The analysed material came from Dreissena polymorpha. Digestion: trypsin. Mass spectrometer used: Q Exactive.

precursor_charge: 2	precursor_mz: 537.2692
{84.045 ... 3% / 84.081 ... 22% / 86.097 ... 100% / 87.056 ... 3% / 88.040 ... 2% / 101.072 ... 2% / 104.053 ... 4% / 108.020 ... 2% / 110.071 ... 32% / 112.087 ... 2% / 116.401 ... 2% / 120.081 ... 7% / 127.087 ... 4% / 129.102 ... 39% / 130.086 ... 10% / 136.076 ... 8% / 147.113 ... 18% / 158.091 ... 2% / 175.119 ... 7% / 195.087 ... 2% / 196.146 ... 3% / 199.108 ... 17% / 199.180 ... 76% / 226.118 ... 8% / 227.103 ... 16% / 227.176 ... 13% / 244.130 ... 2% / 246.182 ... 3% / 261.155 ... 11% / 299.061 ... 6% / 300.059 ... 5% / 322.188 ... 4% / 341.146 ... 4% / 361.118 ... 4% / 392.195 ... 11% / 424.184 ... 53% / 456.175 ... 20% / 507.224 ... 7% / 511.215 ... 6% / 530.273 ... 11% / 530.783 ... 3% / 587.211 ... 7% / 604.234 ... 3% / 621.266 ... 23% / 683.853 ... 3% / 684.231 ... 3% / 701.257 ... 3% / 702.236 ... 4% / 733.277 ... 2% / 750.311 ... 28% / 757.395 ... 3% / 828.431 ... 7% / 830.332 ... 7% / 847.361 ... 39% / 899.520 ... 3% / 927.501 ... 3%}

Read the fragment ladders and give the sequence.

Precursor (2+) at m/z 537.2692: neutral mass 1072.524 Da.

The y series is read from the C-terminus and starts from water plus a proton (19.018):
y1 147.113: +128.095 = K
y2 261.155: +114.042 = N
y3 392.195: +131.040 = M
y4 507.224: +115.029 = D
y5 621.266: +114.042 = N
y6 750.311: +129.045 = E
y7 847.361: +97.050 = P
Taking the last y ion from MH+ leaves 226.17 = maybe L/I + L/I

Sequence with mass gaps: <gap 226.17>PENDMNK.

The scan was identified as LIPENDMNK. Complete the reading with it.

226.17: LI, 226.168 by calculation
Total: 1072.522 Da calculated, 1072.524 Da from the precursor.

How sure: high, 99%
Matched peaks:
| m/z | ion |
|---|---|
| 86.097 | imm. L/I |
| 199.180 | a2 |
| 424.184 | y7²⁺ |
| 847.361 | y7 |
| 129.102 | y1-H2O |
| 750.311 | y6 |
| 621.266 | y5 |
| 84.081 | imm. K-NH3 |
| 456.175 | int. PEND |
| 147.113 | y1 |
| 199.108 | int. PE-CO |
| 227.103 | int. PE |
| 227.176 | b2 |
| 261.155 | y2 |
| 392.195 | y3 |
| 130.086 | y1-NH3 |
| 830.332 | y7-NH3 |
| 587.211 | int. PENDM |
| 507.224 | y4 |
| 361.118 | int. NDM |
| 341.146 | int. PEN |
| 104.053 | imm. M |
| 84.045 | imm. E-H2O |
| 701.257 | int. PENDMN |
| 87.056 | imm. N |
| 604.234 | y5-NH3 |
| 733.277 | y6-NH3 |
| 244.130 | y2-NH3 |
| 88.040 | imm. D |